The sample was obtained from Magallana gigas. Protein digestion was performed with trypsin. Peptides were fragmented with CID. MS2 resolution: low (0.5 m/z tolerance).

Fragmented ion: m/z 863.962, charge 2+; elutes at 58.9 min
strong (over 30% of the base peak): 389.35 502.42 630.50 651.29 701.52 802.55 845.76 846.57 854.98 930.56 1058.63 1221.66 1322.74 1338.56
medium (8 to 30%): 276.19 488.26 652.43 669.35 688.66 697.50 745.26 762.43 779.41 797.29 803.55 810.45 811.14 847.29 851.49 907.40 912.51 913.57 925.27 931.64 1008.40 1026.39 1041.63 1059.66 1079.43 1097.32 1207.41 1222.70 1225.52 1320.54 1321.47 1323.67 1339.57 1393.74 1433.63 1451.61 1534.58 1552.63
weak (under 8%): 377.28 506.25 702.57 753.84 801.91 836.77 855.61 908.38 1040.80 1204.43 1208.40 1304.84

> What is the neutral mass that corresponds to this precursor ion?
The neutral mass is 1725.909 Da, from (m/z − 1.00728) × 2.

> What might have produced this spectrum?
YGLATYQQTAQILTR, 0.99

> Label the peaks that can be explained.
{"276.19": "y2+", "377.28": "a4+", "389.35": "y3+", "488.26": "b5-H2O+", "502.42": "y4+", "506.25": "b5+", "630.50": "y5+", "651.29": "b6-H2O+", "652.43": "b6-H2O+ 13C", "669.35": "b6+", "697.50": "y12++", "701.52": "y6+", "702.57": "y6+ 13C", "753.84": "y13++", "779.41": "b7-H2O+", "797.29": "b7+", "802.55": "y7+", "803.55": "y7+ 13C", "854.98": "precursor-H2O++", "907.40": "b8-H2O+", "912.51": "y8-H2O+", "913.57": "y8-H2O+ 13C", "925.27": "b8+", "930.56": "y8+", "931.64": "y8+ 13C", "1008.40": "b9-H2O+", "1026.39": "b9+", "1040.80": "y9-H2O+", "1041.63": "y9-NH3+", "1058.63": "y9+", "1059.66": "y9+ 13C", "1079.43": "b10-H2O+", "1097.32": "b10+", "1221.66": "y10+", "1222.70": "y10+ 13C", "1225.52": "b11+", "1304.84": "y11-H2O+", "1322.74": "y11+", "1323.67": "y11+ 13C", "1338.56": "b12+", "1339.57": "b12+ 13C", "1393.74": "y12+", "1433.63": "b13-H2O+", "1451.61": "b13+", "1552.63": "b14+"}

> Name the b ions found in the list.
b5, b6, b7, b8, b9, b10, b11, b12, b13 and b14.

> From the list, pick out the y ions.
y2, y3, y4, y5, y6, y7, y8, y9, y10, y11, y12 and y13.

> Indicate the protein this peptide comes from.
Transglutaminase-like domain-containing protein (A0A8W8ILL9), residues 991 to 1005.